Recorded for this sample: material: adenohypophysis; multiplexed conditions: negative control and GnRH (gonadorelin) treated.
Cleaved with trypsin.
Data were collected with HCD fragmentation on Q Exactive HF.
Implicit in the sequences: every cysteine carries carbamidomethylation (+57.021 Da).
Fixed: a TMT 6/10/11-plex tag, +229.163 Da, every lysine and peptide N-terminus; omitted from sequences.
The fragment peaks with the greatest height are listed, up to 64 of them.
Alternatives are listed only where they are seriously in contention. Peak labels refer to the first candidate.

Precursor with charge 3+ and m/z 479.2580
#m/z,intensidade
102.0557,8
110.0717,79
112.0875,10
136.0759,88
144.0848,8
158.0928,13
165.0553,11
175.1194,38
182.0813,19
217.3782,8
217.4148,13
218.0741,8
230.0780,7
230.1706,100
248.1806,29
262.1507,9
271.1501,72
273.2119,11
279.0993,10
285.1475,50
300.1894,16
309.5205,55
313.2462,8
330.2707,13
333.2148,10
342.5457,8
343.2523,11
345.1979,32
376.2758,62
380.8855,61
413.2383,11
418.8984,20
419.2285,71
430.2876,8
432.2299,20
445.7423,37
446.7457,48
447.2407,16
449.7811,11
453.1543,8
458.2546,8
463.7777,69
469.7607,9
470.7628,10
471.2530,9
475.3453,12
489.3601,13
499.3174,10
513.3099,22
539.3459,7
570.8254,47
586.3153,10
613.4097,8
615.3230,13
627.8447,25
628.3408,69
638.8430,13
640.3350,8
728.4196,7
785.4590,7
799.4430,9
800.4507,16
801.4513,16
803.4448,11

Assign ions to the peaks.
y1+ +Y 182.0813, b1+ +D 345.1979, b2+ +S 432.2299, b3++ +H 285.1475, b4++ +K 463.7777, b5++ +V 513.3099, b6++ +D 570.8254, b7++ +N 627.8447, y2-NH3+ 279.0993, immonium H 110.0717, immonium Y 136.0759, intact tag 230.1706

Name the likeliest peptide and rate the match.
DSHKVDNY, 0.99